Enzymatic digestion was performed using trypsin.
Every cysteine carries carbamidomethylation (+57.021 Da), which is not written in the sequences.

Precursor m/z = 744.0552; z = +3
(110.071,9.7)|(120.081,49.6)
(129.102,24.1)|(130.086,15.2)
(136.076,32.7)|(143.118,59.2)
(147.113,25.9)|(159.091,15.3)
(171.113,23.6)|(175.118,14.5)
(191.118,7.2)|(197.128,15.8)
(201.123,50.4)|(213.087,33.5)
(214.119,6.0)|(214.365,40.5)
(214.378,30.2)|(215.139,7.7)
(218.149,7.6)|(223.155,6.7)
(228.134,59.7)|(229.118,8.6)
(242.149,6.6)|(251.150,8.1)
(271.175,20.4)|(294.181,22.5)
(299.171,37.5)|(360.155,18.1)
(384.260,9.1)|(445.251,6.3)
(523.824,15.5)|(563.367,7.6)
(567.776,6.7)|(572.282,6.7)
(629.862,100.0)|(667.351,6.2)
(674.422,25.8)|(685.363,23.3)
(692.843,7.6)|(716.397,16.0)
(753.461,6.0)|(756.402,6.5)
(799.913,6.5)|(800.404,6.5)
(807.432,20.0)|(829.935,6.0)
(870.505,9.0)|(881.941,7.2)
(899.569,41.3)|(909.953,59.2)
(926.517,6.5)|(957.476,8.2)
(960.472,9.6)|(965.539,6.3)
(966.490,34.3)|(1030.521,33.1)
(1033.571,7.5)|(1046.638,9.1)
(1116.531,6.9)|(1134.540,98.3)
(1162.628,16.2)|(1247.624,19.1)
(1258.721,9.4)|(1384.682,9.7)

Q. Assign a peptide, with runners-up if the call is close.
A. GLGALGYTLHLPDDEDRFLK (confidence 99%)

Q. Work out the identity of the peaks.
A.
110.071 immonium H
120.081 immonium F
129.102 y1-H2O+
130.086 y1-NH3+
136.076 immonium Y
143.118 a2+
147.113 y1+
171.113 b2+
197.128 internal TL-H2O
213.087 internal PD
215.139 internal TL
223.155 internal LH-CO
228.134 b3+
242.149 internal LGA
251.150 internal LH
271.175 a4+
299.171 b4+
563.367 y4+
567.776 y9++
692.843 y11++
799.913 y13++
807.432 y6+
909.953 y15++
957.476 y16-H2O++
966.490 y16++
1030.521 y18++
1116.531 y9-H2O+
1134.540 y9+
1247.624 y10+
1384.682 y11+

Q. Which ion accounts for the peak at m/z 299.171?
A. The peak at m/z 299.171 is assigned to b4+, which represents the first 4 residues (GLGA), charge 1+.

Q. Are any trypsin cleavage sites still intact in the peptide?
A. Cleavage was missed after R17, for a total of 1.

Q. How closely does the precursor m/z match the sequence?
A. m/z calculated: 744.0549. Resulting error: +0.4 ppm.

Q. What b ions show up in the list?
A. b2, b3 and b4.